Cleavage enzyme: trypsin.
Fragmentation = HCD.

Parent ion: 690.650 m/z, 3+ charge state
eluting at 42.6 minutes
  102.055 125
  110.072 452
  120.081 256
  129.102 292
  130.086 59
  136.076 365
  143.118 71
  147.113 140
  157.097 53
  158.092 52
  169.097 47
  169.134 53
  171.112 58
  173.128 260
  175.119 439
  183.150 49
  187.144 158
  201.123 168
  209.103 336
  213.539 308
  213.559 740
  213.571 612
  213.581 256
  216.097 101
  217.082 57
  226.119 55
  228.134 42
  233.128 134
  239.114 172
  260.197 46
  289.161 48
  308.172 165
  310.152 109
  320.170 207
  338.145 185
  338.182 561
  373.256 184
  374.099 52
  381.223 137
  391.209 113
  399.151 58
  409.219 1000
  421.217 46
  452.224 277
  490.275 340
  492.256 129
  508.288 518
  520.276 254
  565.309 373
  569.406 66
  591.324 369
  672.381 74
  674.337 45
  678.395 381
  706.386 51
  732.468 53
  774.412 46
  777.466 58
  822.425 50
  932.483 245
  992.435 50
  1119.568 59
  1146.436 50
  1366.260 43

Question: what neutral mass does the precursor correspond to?
Multiplying (m/z − 1.00728) by 3 gives a neutral mass of 2068.928 Da.

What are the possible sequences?
QDATLDEEEDM[Oxidation]VIIYNR
Assignment confidence: 0.99

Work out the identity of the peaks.
y1 (175.119); y2 (289.161); y3 (452.224); y4 (565.309); y5 (678.395); y6 (777.466); b10 (1146.436); y1-17 (158.092); b4-17 (399.151); a2 (216.097); imm(E) (102.055); imm(Y) (136.076)

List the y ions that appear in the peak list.
y1, y2, y3, y4, y5 and y6.

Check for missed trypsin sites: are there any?
No missed sites.

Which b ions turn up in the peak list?
b10.